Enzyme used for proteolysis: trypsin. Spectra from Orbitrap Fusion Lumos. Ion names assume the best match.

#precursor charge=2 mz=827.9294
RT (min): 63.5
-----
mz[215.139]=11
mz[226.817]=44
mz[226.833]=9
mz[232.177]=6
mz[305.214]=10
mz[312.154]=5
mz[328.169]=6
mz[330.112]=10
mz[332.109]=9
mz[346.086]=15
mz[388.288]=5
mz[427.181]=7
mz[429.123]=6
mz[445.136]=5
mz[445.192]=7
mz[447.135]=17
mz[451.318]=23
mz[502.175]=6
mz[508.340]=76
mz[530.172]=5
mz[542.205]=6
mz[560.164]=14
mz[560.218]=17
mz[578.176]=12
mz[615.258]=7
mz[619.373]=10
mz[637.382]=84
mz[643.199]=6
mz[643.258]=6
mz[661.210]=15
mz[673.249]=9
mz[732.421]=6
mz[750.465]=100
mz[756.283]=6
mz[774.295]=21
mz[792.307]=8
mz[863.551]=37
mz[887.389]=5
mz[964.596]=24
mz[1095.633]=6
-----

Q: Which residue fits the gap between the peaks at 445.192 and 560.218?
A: Observed difference: 115.026. Matching residue: aspartate (D). Residue mass: 115.027.

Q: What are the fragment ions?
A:
m/z 451.318: y1
m/z 508.340: y2
m/z 637.382: y3
m/z 750.465: y4
m/z 863.551: y5
m/z 964.596: y6
m/z 1095.633: y7
m/z 215.139: b2
m/z 445.192: b4
m/z 560.218: b5
m/z 792.307: b7
m/z 619.373: y3-H2O
m/z 312.154: b3-H2O
m/z 427.181: b4-H2O
m/z 542.205: b5-H2O
m/z 673.249: b6-H2O
m/z 774.295: b7-H2O
m/z 332.109: int. TDD
m/z 346.086: int. DDD
m/z 447.135: int. TDDD
m/z 305.214: cleaved tag

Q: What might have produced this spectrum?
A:
#1 LTDDDMTIIEGK[TMTpro], probability 0.99

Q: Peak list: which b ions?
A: b2, b4, b5 and b7.

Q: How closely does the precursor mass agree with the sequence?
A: Calculated m/z 827.9301 implies an error of -0.8 ppm.

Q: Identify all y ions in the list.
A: y1, y2, y3, y4, y5, y6 and y7.

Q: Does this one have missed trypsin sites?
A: Missed sites: 0.